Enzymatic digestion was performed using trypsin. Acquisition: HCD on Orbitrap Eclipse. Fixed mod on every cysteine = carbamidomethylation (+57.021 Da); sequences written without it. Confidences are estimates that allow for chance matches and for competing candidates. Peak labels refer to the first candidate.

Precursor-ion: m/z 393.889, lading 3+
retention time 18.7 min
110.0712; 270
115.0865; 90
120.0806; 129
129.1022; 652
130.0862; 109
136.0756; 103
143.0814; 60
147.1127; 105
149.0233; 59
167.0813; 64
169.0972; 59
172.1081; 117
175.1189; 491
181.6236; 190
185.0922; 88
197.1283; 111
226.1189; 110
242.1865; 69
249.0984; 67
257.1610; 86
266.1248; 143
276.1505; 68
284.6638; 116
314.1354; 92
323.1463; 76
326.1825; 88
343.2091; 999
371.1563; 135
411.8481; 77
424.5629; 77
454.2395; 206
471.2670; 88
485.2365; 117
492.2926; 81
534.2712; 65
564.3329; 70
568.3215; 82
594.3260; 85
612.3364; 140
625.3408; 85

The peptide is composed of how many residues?
Residue count: 11.

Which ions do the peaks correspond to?
167.0813 -> int PS-H2O; 169.0972 -> int PA; 172.1081 -> y3++; 175.1189 -> y1; 185.0922 -> int PS; 226.1189 -> int PQ; 242.1865 -> b2; 276.1505 -> y5-NH3++; 284.6638 -> y5++; 314.1354 -> int PSE; 326.1825 -> y3-NH3; 343.2091 -> y3; 371.1563 -> int PSEG; 454.2395 -> y4-NH3; 471.2670 -> y4; 568.3215 -> y5; 594.3260 -> b6-H2O; 612.3364 -> b6; 625.3408 -> y6

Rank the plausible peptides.
1. KLPSEGPQPAR (prob. 99%)

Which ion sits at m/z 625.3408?
The m/z 625.3408 peak is y6, meaning the last 6 residues (GPQPAR), charge 1+.

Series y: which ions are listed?
y1, y3, y4, y5 and y6.

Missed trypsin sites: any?
1, on the C-terminal side of K1.

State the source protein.
Flavin reductase (NADPH) (Blvrb, A0A9J7JXS9), residues 39 to 49.